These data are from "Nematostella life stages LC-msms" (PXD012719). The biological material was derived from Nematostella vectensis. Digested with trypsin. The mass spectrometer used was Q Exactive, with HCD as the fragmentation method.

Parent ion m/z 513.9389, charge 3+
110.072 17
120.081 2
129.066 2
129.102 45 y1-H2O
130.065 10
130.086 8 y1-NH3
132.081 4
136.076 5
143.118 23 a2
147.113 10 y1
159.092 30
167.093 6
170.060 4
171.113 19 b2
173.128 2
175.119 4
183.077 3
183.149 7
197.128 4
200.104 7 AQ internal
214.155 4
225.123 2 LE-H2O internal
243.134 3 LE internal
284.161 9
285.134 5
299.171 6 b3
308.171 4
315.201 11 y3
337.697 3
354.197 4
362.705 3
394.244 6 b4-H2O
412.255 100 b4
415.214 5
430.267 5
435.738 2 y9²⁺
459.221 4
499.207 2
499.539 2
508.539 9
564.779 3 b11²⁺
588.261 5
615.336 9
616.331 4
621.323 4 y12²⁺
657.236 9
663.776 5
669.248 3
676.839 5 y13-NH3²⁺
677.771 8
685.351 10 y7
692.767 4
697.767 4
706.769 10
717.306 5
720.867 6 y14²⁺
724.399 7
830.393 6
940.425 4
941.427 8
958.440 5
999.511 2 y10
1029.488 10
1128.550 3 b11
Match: VAQLEEGKSADPPAK (99%)
Mods: none
Molecular formula: C66H110N18O24
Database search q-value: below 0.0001
Protein: Elongation factor 1-delta (NEMVEDRAFT_v1g219557, A7SYL3)
Species: Nematostella vectensis
Order not shown by the fragments: G7-K8, S9-D11, P13-A14